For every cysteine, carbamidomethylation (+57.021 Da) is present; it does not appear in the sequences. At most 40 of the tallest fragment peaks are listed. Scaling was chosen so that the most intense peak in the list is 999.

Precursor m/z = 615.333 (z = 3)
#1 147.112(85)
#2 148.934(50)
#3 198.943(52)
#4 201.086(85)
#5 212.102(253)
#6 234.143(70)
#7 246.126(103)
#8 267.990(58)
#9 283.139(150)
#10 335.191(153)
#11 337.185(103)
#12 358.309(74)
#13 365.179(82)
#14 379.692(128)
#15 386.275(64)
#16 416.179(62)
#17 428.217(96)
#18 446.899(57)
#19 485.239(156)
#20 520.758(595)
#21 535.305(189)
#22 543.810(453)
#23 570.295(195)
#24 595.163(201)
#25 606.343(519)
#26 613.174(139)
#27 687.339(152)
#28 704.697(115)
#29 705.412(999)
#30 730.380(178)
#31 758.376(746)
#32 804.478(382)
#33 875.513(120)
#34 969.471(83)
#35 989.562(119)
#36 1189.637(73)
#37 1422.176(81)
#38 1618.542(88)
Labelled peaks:
y1 +K 147.112
y2 +S 234.143
y3 +T 335.191
y5 +SI 535.305
y6 +A 606.343
y7 +V 705.412
y8 +V 804.478
y9 +A 875.513
y10 +N 989.562
y11 2+ +P 543.810
b6 687.339
b7 +A 758.376
b7 2+ 379.692
b8 2+ +P 428.217
b9 +N 969.471
b9 2+ 485.239
b10 2+ +A 520.758
b11 2+ +V 570.295
a7 730.380
int EA 201.086
int PN 212.102
int APN 283.139
Best match: KRASDEAPNAVVASITSK
Estimated confidence: high
Formula: C77H134N24O28 | Theoretical neutral mass: 1842.9799 Da | Matched intensity: 81% | Cleavages seen: 11 of 17 | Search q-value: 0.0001 | Observed mass: 1842.977 Da

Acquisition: The sample was obtained from Mycolicibacterium smegmatis. The sample: material: cells; genotype: ApeB-FLAG; treatment: anhydrotetracycline induction; dose: 10 ng/mL anhydrotetracycline; time: stationary phase (24 h); medium: Middlebrook 7H9 with 0.2% glycerol and 0.05% Tween 80; extract: anti-FLAG immunoprecipitation eluate. Protease for the digest: trypsin. For these measurements the instrument was Orbitrap Fusion Lumos and fragmentation was done by HCD.